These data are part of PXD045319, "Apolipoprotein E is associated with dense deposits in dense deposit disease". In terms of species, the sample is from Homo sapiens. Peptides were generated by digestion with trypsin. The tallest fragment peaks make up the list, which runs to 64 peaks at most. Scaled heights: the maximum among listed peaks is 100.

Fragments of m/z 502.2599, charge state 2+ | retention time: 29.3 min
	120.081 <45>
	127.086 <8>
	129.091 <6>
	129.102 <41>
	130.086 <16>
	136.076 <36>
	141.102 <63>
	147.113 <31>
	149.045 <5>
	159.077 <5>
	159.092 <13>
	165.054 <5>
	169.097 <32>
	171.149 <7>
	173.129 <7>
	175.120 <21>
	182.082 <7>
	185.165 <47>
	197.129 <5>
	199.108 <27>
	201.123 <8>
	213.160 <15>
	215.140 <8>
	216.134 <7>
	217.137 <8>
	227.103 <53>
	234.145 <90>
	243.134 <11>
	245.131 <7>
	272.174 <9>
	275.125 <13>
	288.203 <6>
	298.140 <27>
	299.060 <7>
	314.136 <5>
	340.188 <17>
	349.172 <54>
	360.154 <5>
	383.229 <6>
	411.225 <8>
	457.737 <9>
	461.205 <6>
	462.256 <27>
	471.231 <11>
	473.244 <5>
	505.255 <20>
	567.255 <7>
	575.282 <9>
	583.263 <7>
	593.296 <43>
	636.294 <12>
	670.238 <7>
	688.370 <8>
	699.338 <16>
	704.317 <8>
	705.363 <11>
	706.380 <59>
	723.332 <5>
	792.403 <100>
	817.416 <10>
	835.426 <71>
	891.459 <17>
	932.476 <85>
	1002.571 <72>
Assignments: 129.102 y1-H2O | 130.086 y1-NH3 | 141.102 a2 | 147.113 y1 | 169.097 b2 | 199.108 PE-CO internal | 215.140 EI-CO internal | 216.134 y2-H2O | 217.137 IM-CO internal | 227.103 PE internal | 234.145 y2 | 243.134 EI internal | 245.131 IM internal | 298.140 b3 | 340.188 PEI internal | 349.172 y3 | 383.229 a4 | 411.225 b4 | 457.737 y8-H2O^2 | 462.256 y4 | 471.231 PEIM internal | 473.244 IMLN[Deamidated] internal | 575.282 y5-H2O | 593.296 y5 | 688.370 y6-H2O | 699.338 PEIMLN[Deamidated] internal | 706.380 y6 | 817.416 y7-H2O | 835.426 y7 | 932.476 y8
Call: APEIMLN[Deamidated]SK
Assignment confidence: firm
Could also be: none
Modified residues: deamidation on N7; Calculated monoisotopic mass: 1002.5056 Da; Backbone bonds with an ion: 8 of 8; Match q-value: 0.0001; Precursor neutral mass: 1002.505 Da; Residues whose order the peaks leave open: none